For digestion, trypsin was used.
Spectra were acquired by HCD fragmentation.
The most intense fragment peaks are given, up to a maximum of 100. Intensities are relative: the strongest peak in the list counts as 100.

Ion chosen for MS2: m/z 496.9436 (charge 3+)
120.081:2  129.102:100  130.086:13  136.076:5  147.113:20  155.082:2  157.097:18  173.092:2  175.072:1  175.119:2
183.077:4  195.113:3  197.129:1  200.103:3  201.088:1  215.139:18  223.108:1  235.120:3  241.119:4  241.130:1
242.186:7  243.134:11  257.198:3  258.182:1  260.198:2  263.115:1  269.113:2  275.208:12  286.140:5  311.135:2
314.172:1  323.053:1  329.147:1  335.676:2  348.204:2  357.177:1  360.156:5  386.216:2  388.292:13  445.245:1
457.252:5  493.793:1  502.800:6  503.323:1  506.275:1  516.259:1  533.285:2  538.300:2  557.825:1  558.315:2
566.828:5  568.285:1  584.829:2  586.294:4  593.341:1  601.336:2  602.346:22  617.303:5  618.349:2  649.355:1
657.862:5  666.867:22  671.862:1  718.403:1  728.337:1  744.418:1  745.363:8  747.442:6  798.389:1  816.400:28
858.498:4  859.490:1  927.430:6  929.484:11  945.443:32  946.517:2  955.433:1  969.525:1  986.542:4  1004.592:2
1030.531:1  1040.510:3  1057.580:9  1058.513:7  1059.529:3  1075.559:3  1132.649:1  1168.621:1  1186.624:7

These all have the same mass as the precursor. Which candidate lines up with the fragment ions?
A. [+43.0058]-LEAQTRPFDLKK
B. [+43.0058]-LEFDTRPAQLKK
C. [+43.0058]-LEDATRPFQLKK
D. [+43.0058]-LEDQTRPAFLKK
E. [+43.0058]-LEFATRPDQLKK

Answer: A
Looking at matched b and y ions, we get 15 for A, 8 for B, 8 for C, 8 for D and 8 for E.

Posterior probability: 99%
Fragment matches:
m/z 120.081: F immonium
m/z 129.102: a1
m/z 130.086: y1-NH3
m/z 147.113: y1
m/z 157.097: b1
m/z 173.092: internal EA-CO
m/z 183.077: internal EA-H2O
m/z 200.103: internal AQ
m/z 201.088: internal EA
m/z 242.186: internal LK
m/z 257.198: y2-H2O
m/z 258.182: y2-NH3
m/z 275.208: y2
m/z 286.140: b2
m/z 311.135: internal EAQ-H2O
m/z 329.147: internal EAQ
m/z 357.177: b3
m/z 360.156: internal PFD
m/z 386.216: internal QTR
m/z 388.292: y3
m/z 457.252: internal AQTR
m/z 493.793: y8-H2O++
m/z 502.800: y8++
m/z 503.323: y4
m/z 516.259: internal RPFD
m/z 557.825: y9-H2O++
m/z 558.315: y9-NH3++
m/z 566.828: y9++
m/z 593.341: y10-H2O++
m/z 601.336: internal PFDLK
m/z 602.346: y10++
m/z 657.862: y11-H2O++
m/z 666.867: y11++
m/z 671.862: b11++
m/z 747.442: y6
m/z 1004.592: y8
m/z 1132.649: y9